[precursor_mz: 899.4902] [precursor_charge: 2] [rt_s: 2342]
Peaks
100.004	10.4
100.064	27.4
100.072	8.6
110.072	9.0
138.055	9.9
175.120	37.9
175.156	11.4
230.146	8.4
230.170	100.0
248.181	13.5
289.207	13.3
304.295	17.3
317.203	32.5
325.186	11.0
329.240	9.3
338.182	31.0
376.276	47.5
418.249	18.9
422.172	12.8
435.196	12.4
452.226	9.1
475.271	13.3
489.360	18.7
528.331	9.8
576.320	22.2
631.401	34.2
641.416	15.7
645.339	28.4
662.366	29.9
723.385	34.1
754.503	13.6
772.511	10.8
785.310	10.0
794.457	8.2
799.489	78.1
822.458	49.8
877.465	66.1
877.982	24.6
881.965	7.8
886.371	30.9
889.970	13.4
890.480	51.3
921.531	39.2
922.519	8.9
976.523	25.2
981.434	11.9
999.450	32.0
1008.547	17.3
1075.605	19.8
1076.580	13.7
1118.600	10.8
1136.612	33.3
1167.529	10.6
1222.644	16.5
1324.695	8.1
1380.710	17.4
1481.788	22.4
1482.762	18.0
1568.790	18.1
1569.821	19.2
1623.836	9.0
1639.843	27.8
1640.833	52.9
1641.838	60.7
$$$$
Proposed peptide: [+229.1629]-STGTFVVSQPLNYR
Assignment confidence: very high
Molecular formula: C78[13C]4H129N20[15N]O24 | Bond coverage: 12 of 13 | Source protein: 4-trimethylaminobutyraldehyde dehydrogenase (Aldh9a1, Q9JLJ3) | Taxon: Rattus norvegicus | Order not fixed by the main ion series: P10-L11
Fragment ions:
ion	m/z
y1	175.120
y2	338.182
y3	452.226
y5	662.366
y7	877.465
y8	976.523
y9	1075.605
y10	1222.644
y12	1380.710
y13	1481.788
b1	317.203
b2	418.249
b3	475.271
b4	576.320
b5	723.385
b6	822.458
b7	921.531
b8	1008.547
b9	1136.612
b13	1623.836
y3-NH3	435.196
y5-NH3	645.339
b9-H2O	1118.600
a1	289.207
a6	794.457
p-H2O^2	890.480
internal-PLN	325.186
cleaved tag	230.170

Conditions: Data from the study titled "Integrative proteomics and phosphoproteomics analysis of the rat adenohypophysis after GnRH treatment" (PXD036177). The origin of the sample is Rattus norvegicus. Experimental condition: material: adenohypophysis; multiplexed conditions: negative control and GnRH (gonadorelin) treated. Digestion: trypsin. Data were collected with HCD fragmentation on Q Exactive HF.